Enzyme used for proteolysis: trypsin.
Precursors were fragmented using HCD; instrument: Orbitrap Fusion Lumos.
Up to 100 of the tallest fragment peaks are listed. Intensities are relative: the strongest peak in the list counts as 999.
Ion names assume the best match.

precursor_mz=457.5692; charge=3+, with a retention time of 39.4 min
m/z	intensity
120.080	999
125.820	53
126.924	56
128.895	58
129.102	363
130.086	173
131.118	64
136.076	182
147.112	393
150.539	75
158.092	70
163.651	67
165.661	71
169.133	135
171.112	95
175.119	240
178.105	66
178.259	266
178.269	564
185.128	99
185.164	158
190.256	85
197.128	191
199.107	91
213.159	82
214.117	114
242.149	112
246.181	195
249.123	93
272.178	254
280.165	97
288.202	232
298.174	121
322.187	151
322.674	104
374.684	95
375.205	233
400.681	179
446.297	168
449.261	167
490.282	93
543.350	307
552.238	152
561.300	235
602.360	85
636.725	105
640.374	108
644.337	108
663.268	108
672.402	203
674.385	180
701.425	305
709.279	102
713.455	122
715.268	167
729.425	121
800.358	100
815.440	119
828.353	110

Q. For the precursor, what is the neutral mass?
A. M = (m/z − 1.00728) × 3 = 1369.686 Da.

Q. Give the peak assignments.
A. 147.112 = y1 +K | 246.181 = y2 +V | 446.297 = y4 +TV | 543.350 = y5 +P | 272.178 = y5^2 | 713.455 = y7 +GL | 490.282 = y9^2 +HE | 715.268 = b6 | 828.353 = b7 +L | 129.102 = y1-H2O | 130.086 = y1-NH3 | 249.123 = a2 | 800.358 = a7 | 280.165 = PTV-H2O internal | 298.174 = PTV internal | 120.080 = Imm-F

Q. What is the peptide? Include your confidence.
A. FEDHEGLPTVVK
Confidence: 99%

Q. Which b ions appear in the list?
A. b6 and b7.